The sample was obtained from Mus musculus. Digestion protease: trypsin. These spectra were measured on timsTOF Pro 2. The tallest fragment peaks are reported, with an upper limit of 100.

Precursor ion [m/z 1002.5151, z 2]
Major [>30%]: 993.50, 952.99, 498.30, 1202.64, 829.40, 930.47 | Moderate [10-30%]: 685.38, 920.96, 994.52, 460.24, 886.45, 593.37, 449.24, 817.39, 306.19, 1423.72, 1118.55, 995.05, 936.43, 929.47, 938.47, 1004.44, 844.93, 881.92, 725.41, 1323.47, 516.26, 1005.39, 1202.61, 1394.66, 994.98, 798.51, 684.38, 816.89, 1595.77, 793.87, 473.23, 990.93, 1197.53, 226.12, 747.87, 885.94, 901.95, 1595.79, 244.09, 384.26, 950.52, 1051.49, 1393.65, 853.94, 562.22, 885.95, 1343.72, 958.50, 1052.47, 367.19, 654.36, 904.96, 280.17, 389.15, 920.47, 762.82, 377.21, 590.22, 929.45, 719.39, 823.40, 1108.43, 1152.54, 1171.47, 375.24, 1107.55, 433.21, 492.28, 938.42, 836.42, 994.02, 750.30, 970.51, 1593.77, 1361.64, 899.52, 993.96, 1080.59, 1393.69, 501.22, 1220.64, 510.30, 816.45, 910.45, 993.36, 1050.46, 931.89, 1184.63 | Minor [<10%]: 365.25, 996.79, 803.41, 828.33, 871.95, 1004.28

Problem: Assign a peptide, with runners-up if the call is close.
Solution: VPTISINKTDGC(+57.02)HAYLSK, probability 0.99

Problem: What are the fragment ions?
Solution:
  280.17 b3-H2O
  492.28 y4-H2O
  498.30 b5
  510.30 y4
  593.37 b6-H2O
  747.87 b14++
  829.40 b15++
  844.93 y15-H2O++
  853.94 y15++
  885.95 b16++
  886.45 b16++ isotope
  920.47 b17-H2O++
  920.96 b17-NH3++
  929.47 b17++
  952.99 y17++
  993.50 prec-H2O++
  994.02 prec-NH3++
  994.52 prec-NH3++ isotope
  1050.46 y9
  1393.65 y12
  1394.66 y12 isotope
  1423.72 b13
  1593.77 y14